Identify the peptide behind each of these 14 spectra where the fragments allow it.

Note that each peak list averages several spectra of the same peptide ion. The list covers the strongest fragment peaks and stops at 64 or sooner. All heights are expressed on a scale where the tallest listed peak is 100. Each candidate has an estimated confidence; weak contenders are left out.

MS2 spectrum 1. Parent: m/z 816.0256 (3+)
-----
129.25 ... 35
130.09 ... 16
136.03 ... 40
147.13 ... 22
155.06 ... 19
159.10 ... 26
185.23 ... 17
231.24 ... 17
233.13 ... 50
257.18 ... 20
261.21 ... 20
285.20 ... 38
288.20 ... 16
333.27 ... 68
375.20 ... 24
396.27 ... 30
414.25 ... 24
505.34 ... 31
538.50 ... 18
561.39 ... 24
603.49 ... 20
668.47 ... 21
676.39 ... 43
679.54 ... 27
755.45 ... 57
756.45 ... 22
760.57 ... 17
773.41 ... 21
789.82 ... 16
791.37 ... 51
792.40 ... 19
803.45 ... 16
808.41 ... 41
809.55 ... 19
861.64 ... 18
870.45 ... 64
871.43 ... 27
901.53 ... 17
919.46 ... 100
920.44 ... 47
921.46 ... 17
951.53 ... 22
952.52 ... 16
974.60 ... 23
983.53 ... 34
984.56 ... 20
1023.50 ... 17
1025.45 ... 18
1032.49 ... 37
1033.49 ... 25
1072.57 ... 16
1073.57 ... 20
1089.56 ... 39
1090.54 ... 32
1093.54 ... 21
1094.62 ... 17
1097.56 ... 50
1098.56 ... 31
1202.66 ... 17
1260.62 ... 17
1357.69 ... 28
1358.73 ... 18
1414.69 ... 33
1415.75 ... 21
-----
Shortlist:
- HFEFDDQLGPYNLDSYGDWK, 99%
Monoisotopic mass: 2445.0550 Da
Order taken from the database: H1-F2, G17-D18
Peak annotations:
919.46 b7
333.27 y2
870.45 y7
755.45 y6
791.37 b6
1097.56 y9
920.44 b7 iso1
676.39 b5
136.03 immonium Y
1089.56 b9
285.20 b2
1032.49 b8
129.25 y1-H2O
983.53 y8
1414.69 y12
1090.54 b9 iso1
505.34 y4
1098.56 y9 iso1
396.27 b6 2+ or b3-H2O
1357.69 y11
871.43 y7 iso1
679.54 y11 2+
159.10 immonium W
1033.49 b8 iso1
561.39 b4
414.25 b3
147.13 y1
756.45 y6 iso1
773.41 b6-H2O
668.47 y5
1415.75 y12 iso1
984.56 y8 iso1
257.18 a2
792.40 b6 iso1
1358.73 y11 iso1
1260.62 y10
1072.57 y18-H2O 2+ or b9-NH3

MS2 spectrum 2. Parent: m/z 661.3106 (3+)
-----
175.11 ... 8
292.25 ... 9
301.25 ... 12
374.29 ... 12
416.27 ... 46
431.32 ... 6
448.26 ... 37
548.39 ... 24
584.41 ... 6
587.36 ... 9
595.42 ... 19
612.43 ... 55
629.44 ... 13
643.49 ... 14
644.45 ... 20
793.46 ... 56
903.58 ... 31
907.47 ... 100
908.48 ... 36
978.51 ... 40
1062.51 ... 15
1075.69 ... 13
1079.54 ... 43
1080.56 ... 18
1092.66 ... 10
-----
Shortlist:
- KPAVESYQTANMDVDGEK, 90%
Monoisotopic mass: 1980.9099 Da
Order taken from the database: K1-S6, Y7-Q8, M12-V14, D15-K18
Peak annotations:
907.47 y8
793.46 y7
612.43 b6
1079.54 y10
978.51 y9
448.26 y4
908.48 y8 iso1
903.58 b8
644.45 y6-H2O
595.42 b11 2+ or b6-NH3
1080.56 y10 iso1
1062.51 y10-NH3
1075.69 b10
431.32 y4-NH3
584.41 a6

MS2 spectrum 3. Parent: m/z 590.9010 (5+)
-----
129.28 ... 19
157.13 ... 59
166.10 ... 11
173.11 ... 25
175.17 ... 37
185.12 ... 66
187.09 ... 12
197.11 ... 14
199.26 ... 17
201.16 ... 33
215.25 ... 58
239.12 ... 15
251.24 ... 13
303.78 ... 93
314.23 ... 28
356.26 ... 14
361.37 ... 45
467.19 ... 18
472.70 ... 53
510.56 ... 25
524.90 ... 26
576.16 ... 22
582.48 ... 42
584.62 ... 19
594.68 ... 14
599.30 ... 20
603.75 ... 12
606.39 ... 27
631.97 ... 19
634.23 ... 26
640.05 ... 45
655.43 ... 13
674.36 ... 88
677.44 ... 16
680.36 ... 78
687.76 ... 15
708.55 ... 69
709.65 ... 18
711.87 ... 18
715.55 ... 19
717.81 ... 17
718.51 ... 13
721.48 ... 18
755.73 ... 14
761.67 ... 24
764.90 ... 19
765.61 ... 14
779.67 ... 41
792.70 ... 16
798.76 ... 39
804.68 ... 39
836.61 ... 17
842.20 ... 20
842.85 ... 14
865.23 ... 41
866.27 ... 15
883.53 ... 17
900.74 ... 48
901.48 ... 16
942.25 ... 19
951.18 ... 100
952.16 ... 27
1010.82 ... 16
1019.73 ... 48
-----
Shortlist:
- LAEIIEMIHTASLIHDDVIDDSGMRR, 99%
Monoisotopic mass: 2949.4688 Da
Order taken from the database: L1-A2, M7-I8, V18-D20, S22-R25
Peak annotations:
951.18 y17 2+
303.78 y5 2+
680.36 y18 3+
708.55 y12 2+
185.12 b2
157.13 a2 or y1-H2O
1019.73 y18 2+
900.74 y16 2+
361.37 y6 2+
640.05 y11 2+
582.48 y10 2+
865.23 y15 2+
804.68 y21 3+
175.17 y1
314.23 b3
606.39 y5
524.90 y9 2+
510.56 y13 3+
761.67 y20 3+
764.90 y13 2+
721.48 y6
711.87 b13 2+ or y19-H2O 3+
655.43 b12 2+

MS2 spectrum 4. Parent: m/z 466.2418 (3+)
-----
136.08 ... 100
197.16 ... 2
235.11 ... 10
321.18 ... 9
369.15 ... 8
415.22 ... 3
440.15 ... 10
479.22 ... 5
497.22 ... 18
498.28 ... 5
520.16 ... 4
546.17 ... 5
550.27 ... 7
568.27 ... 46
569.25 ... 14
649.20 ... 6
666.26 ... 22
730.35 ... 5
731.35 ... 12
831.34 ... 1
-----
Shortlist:
- KPLTGAYEDFQK, 90%
Monoisotopic mass: 1395.7034 Da
Order taken from the database: K1-T4, E8-K12
Peak annotations:
136.08 immonium Y
568.27 b6
666.26 y5
497.22 b5
569.25 b6 iso1
731.35 b7
440.15 b4
321.18 b3-H2O
550.27 b6-H2O
649.20 y5-NH3
498.28 b5 iso1
520.16 y4-NH3
415.22 y6 2+

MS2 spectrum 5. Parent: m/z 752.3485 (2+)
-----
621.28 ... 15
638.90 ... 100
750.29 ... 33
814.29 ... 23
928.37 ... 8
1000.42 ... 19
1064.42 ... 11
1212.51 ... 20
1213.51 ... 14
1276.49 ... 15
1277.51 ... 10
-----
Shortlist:
- INPDHIEM[+15.9949]YAER, 90%
Monoisotopic mass: 1502.6824 Da
Order taken from the database: I1-N2, P3-D4, H5-I6, E7-R12
Peak annotations:
638.90 y10 2+
814.29 y6
1276.49 y10
1064.42 y8
1277.51 y10 iso1

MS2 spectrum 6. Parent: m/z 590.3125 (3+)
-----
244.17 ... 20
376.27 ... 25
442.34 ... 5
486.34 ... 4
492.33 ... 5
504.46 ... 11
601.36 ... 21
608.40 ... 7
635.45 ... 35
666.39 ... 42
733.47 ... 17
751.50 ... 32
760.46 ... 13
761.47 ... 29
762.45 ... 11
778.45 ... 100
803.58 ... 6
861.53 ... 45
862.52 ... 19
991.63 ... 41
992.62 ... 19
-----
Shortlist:
- HVQENGLLQDIFDIK, 60%
- anything else, 40%
Peak annotations:
778.45 b7
991.63 y8
635.45 y5
761.47 b7-NH3
992.62 y8 iso1
733.47 y6-NH3
760.46 b7-H2O
762.45 b7-NH3 iso1
504.46 y4-H2O
608.40 b5

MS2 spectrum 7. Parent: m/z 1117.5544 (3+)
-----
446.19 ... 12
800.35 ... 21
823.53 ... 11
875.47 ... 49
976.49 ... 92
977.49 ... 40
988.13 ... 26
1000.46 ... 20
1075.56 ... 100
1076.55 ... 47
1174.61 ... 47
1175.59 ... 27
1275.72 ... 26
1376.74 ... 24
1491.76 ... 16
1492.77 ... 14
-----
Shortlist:
- KDYTYEAESKDDTVTLDTTVVTSTIQATVR, 90%
Monoisotopic mass: 3349.6413 Da
Order taken from the database: K1-E6, A7-E8, S9-V14, T15-L16, S23-Q26, A27-R30
Peak annotations:
1075.56 y10
976.49 y9
875.47 y8
1076.55 y10 iso1
1174.61 y11
977.49 y9 iso1
1175.59 y11 iso1
988.13 b17 2+
1275.72 y12
1376.74 y13
800.35 b6
1000.46 b8
1491.76 y14
1492.77 y14 iso1
446.19 y4
823.53 b14 2+

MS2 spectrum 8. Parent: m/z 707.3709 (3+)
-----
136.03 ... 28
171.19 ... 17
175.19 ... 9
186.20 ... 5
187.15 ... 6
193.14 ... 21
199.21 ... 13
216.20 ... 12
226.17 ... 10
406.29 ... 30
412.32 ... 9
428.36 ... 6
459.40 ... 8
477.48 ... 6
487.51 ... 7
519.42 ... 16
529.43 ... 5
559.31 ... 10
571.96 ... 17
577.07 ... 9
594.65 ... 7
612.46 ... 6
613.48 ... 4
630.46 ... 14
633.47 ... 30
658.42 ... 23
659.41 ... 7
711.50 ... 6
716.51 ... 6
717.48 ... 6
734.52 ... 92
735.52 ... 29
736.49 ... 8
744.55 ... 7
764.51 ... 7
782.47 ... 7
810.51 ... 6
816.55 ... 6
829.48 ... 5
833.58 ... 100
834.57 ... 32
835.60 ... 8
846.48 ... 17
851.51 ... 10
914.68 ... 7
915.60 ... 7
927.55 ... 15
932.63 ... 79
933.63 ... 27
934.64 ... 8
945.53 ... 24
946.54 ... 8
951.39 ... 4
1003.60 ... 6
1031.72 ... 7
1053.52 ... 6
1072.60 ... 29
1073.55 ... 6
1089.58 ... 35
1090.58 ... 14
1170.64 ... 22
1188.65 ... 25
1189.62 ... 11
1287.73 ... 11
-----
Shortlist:
- GYSGGHVSTVGSVVVTNLTTGK, 99%
Monoisotopic mass: 2119.0909 Da
Order taken from the database: G1-H6, S8-T9, G11-S12, T19-K22
Peak annotations:
833.58 y8
734.52 y7
932.63 y9
1089.58 b12
834.57 y8 iso1
406.29 y4
633.47 y6
735.52 y7 iso1
136.03 immonium Y
933.63 y9 iso1
1188.65 b13
945.53 b10
658.42 b7
1170.64 b13-H2O
193.14 a2
846.48 b9
519.42 y5
927.55 b10-H2O
630.46 a7
1090.58 b12 iso1
1287.73 b14
1189.62 b13 iso1
559.31 b6
946.54 b10 iso1
915.60 y9-NH3
914.68 y9-H2O
744.55 b16 2+
659.41 b7 iso1
1031.72 y10
816.55 y8-NH3
716.51 y7-H2O
187.15 y2-NH3
186.20 y2-H2O

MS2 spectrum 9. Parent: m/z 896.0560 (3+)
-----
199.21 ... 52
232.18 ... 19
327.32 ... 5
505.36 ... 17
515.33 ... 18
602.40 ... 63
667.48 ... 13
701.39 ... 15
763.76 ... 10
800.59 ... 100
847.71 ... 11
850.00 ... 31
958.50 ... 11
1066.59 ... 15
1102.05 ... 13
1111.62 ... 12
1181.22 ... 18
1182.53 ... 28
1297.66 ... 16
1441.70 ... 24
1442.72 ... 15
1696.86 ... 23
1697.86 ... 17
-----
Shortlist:
- ILVC[+57.0215]AGSSSDPSAGSDADAADHPDENK, 90%
Monoisotopic mass: 2685.1460 Da
Order taken from the database: I1-V3, C4-S7, S8-D10, S12-A13, G14-S15, D18-H22, D24-K27
Peak annotations:
800.59 y16 2+
602.40 y5
199.21 a2
1182.53 y11
1441.70 y14
1696.86 y17
1181.22 y24 2+
1697.86 y17 iso1
505.36 y4
1297.66 y12
1442.72 y14 iso1
701.39 b7
1111.62 y10

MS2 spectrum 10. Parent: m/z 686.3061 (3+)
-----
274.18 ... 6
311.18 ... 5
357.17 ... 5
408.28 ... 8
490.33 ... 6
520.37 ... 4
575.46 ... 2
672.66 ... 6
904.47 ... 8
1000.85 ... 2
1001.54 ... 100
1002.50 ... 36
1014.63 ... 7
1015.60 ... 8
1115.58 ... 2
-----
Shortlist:
- GTNYFIC[+57.0215]SIPGHC[+57.0215]QSGMK, 60%
- anything else, 40%
Peak annotations:
1001.54 y9
1002.50 y9 iso1
408.28 a4
904.47 y8
1000.85 y17 2+

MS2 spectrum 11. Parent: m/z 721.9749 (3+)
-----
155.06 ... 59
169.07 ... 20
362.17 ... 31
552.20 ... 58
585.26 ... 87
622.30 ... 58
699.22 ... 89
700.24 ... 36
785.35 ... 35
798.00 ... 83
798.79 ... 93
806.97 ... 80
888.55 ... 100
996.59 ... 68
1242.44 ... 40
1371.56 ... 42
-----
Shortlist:
- GN[+0.9840]DTYQIEGDKNEFFDDR, 45%
- GNDTYQ[+0.9840]IEGDKNEFFDDR, 20%
- GNDTYQIEGDKN[+0.9840]EFFDDR, 20%
Source protein: UDP-N-acetylmuramoyl-L-alanyl-D-glutamate--2,6-diaminopimelate ligase MurE homolog, chloroplastic (MURE, K7WCC7)
Peak annotations (first sequence):
888.55 y14 2+
699.22 y5
798.00 b14-H2O 2+ or y13-H2O 2+
806.97 y13 2+ or b14 2+
996.59 y16 2+
155.06 b2-H2O
552.20 y4 or b5
1371.56 y11
1242.44 y10
700.24 y5 iso1

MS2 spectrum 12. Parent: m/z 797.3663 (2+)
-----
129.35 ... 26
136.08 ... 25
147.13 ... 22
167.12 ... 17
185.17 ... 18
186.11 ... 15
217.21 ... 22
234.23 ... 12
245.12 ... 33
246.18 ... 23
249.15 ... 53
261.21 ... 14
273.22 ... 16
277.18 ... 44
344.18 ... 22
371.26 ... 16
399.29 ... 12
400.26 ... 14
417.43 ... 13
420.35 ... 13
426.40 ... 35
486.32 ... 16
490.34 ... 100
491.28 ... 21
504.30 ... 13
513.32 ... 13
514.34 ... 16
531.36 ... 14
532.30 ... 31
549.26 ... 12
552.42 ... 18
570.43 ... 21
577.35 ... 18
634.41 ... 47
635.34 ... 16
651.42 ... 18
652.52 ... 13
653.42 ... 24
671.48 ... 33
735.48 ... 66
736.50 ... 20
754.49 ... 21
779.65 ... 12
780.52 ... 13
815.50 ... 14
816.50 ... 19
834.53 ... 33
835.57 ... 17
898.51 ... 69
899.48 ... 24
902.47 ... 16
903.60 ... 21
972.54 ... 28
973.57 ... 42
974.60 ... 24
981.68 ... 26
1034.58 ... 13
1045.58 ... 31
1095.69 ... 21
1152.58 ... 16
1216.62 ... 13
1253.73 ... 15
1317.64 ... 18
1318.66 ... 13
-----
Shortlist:
- FETGNFYTGSPM[+15.9949]VK, 99%
Monoisotopic mass: 1592.7181 Da
Order taken from the database: F1-E2, G4-N5, P11-V13
Peak annotations:
490.34 y4
898.51 y8
735.48 y7
249.15 a2
634.41 y6
277.18 b2
532.30 b5-NH3
1045.58 y9
136.08 immonium Y
899.48 y8 iso1
147.13 y1
491.28 y4 iso1
736.50 y7 iso1
1317.64 y12
577.35 y5
635.34 y6 iso1
531.36 b5-H2O
1318.66 y12 iso1
1216.62 y11
549.26 b5

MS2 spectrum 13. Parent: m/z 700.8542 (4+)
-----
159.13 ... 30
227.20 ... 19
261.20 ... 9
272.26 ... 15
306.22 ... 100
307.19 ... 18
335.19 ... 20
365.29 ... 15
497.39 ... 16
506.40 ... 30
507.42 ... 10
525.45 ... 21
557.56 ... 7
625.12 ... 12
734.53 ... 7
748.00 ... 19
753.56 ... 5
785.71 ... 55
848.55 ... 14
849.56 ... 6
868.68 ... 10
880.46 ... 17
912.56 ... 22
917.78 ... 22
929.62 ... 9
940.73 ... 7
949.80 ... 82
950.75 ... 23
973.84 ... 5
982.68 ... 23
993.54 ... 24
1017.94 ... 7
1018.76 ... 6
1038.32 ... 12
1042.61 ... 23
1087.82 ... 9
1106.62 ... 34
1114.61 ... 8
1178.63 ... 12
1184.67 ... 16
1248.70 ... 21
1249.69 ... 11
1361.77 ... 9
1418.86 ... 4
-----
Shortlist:
- FWILAAHPEM[+15.9949]NLLAAGHDSGM[+15.9949]IVFK, 80%
- FW[+15.9949]ILAAHPEMNLLAAGHDSGM[+15.9949]IVFK, 10%
Peak annotations (first sequence):
306.22 a2
785.71 y22 3+
1106.62 y10
159.13 immonium W
506.40 y4
993.54 b18-H2O 2+
912.56 y8
1248.70 y12
525.45 y9 2+
748.00 y21 3+
1184.67 a10
625.12 y12 2+
1249.69 y12 iso1
507.42 y4 iso1
868.68 y16 2+
1361.77 y13

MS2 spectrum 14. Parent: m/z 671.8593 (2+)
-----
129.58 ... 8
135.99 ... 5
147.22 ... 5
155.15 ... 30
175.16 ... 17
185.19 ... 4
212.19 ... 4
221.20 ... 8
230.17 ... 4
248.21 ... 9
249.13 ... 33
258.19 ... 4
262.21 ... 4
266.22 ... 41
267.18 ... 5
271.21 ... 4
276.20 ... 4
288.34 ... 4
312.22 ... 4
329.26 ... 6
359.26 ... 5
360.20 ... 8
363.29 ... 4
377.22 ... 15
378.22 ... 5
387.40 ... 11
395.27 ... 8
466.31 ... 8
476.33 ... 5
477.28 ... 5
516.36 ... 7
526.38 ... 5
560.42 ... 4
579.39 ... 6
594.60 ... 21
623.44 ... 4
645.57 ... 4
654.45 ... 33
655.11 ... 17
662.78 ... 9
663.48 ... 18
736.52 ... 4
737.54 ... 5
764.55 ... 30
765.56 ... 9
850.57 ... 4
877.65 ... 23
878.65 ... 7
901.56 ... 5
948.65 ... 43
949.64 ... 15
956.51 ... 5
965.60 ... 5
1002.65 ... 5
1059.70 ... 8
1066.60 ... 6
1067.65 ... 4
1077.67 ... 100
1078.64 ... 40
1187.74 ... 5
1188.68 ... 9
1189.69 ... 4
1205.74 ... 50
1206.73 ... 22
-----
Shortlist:
- HQEALTFEVIR, 99%
Monoisotopic mass: 1341.7041 Da
Order taken from the database: none
Peak annotations:
1077.67 y9
1205.74 y10
948.65 y8
266.22 b2
1078.64 y9 iso1
249.13 b2-NH3
764.55 y6
877.65 y7
1206.73 y10 iso1
594.60 y10-H2O 2+
663.48 y5
175.16 y1
949.64 y8 iso1
377.22 b3-H2O
387.40 y3
662.78 precursor-H2O 2+
248.21 b2-H2O
1188.68 y10-NH3
765.56 y6 iso1
1059.70 y9-H2O
395.27 b3
466.31 b4
878.65 y7 iso1
516.36 y4
579.39 b5
1187.74 y10-H2O
956.51 b8
645.57 y5-H2O
288.34 y2
271.21 y2-NH3
1189.69 y10-NH3 iso1

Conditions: Organism(s): Zea mays. Precursor fragmentation: HCD. Expect fragment mass errors of up to 0.5 m/z.